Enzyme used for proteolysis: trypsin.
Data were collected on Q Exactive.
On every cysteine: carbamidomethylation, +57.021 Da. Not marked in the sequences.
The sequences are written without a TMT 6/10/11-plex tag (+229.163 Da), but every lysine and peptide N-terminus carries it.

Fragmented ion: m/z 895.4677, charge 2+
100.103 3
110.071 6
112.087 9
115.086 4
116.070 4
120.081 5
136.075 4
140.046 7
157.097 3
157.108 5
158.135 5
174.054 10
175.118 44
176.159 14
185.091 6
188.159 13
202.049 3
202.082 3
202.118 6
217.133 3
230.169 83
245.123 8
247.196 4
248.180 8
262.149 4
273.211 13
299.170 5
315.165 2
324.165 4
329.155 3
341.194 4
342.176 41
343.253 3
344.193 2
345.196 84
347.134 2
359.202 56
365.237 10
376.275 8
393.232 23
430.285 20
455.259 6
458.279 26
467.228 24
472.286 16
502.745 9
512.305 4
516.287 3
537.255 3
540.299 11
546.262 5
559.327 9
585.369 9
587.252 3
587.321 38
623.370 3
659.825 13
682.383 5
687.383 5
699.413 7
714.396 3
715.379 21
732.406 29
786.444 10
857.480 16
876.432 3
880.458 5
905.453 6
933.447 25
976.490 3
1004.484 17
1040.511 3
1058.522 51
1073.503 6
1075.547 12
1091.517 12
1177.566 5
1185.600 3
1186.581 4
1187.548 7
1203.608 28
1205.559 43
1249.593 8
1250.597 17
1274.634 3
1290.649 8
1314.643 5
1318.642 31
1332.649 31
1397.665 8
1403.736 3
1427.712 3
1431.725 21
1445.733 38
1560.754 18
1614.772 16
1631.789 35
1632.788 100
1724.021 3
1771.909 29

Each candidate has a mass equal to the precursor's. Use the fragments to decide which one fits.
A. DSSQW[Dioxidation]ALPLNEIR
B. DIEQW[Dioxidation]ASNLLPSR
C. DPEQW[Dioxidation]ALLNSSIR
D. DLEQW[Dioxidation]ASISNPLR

Answer: B

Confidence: highly likely, 90%
Annotation: imm. R-NH3 (112.09) | internal PS-CO (157.10) | y1-H2O (157.11) | y1 (175.12) | internal PS (185.09) | internal SN (202.08) | tag ion (230.17) | y2-NH3 (245.12) | y2 (262.15) | internal SNL (315.17) | y3-H2O (341.19) | y3-NH3 (342.18) | b1 (345.20) | internal QW[Dioxidation] (347.13) | y3 (359.20) | a2 (430.29) | y4-NH3 (455.26) | b2 (458.28) | y4 (472.29) | a3 (559.33) | y5 (585.37) | b3 (587.32) | y6-NH3 (682.38) | a4 (687.38) | y6 (699.41) | b4 (715.38) | y7 (786.44) | y8 (857.48) | a5 (905.45) | b5 (933.45) | a6 (976.49) | b6 (1004.48) | y9-NH3 (1058.52) | b7-H2O (1073.50) | y9 (1075.55) | b7 (1091.52) | a8 (1177.57) | y10-H2O (1185.60) | y10-NH3 (1186.58) | b8-H2O (1187.55) | y10 (1203.61) | b8 (1205.56) | a9 (1290.65) | y11-H2O (1314.64) | b9 (1318.64) | y11 (1332.65) | a10 (1403.74) | y12-H2O (1427.71) | b10 (1431.73) | y12 (1445.73)